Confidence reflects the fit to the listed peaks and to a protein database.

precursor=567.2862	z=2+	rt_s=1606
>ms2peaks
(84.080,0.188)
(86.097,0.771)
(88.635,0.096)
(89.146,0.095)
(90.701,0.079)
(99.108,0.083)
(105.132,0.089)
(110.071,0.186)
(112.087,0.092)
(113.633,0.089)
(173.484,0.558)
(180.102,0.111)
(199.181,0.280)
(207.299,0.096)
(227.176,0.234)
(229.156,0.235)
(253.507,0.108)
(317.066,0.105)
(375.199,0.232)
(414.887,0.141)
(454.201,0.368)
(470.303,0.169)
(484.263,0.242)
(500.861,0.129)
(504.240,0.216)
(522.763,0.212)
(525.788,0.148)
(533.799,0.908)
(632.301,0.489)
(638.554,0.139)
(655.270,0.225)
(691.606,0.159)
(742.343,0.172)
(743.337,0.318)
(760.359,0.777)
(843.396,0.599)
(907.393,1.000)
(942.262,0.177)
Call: LLM[Oxidation]QQEERA
Confidence: very strong, 99%
Other contenders: none
Modifications: oxidation on M3; Precursor error: +2.8 ppm; Share of listed intensity explained: 58%; Backbone bonds with an ion: 6 of 8; From protein: Splicing factor 3B subunit 2 (SF3B2, Q13435); Residues: 156-164; Observed mass: 1132.558 Da
Fragment annotation: y7 (907.393) | y6 (760.359) | Imm-L/I (86.097) | y7-CH4SO (843.396) | y5 (632.301) | y7^2+ (454.201) | y6-NH3 (743.337) | a2 (199.181) | b4-H2O (484.263) | b2 (227.176) | y3 (375.199) | y4 (504.240) | b8^2+ (522.763) | b6-NH3 (742.343) | Imm-R-NH3 (112.087)

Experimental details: The sample originates from Homo sapiens. Sample details: run type: fraction series; strain: SK-N-MC expressing HLA-A*02:01; material: cells; health: Ewing sarcoma; treatment: untreated; extract: HLA class I peptides (bb7.2 immunoprecipitation); fraction: 4. Sample preparation did not include digestion with a protease. For these measurements the instrument was Orbitrap Fusion.